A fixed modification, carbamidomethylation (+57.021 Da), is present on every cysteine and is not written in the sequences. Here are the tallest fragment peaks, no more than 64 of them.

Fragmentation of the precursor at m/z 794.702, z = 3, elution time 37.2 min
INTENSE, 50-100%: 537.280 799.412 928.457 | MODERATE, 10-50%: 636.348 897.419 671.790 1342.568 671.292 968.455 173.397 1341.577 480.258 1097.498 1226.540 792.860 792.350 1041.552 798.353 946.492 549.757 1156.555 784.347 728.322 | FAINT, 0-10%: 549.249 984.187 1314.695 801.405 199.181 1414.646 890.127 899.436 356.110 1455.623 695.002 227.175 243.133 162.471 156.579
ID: IAAHQ[Deamidated]M[Oxidation]EVAEEDLEYVGASFR (confidence 90%)
Molecular formula: C103H156N26O37S | Intensity explained: 72% | Backbone bonds with an ion: 11 of 20 | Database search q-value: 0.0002 | Protein's organism: Ferrimicrobium acidiphilum | Neutral mass: 2381.084 Da | Order not fixed by the main ion series: I1-E7, A18-R21
Annotation: y5+ 537.280 | y7+ 799.412 | y8+ 928.457 | y6+ 636.348 | b8+ 897.419 | b12++ iso1 671.790 | b12++ 671.292 | b9+ 968.455 | b12+ 1341.577 | y4+ 480.258 | b10+ 1097.498 | b11+ 1226.540 | b14++ 792.350 | y9+ 1041.552 | b7+ 798.353 | y10+ 1156.555 | b10++ 549.249 | y12+ 1414.646 | int LE 243.133

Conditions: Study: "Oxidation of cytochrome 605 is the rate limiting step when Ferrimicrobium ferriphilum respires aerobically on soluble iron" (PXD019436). The sample comes from Ferrimicrobium acidiphilum DSM 19497. Conditions of this sample: run type: fraction series; strain: DSM 19497; material: cells; fraction: basic reverse phase fraction 05. Cleaved with trypsin. Mass spectrometer: Orbitrap Fusion. Fragmentation method: HCD.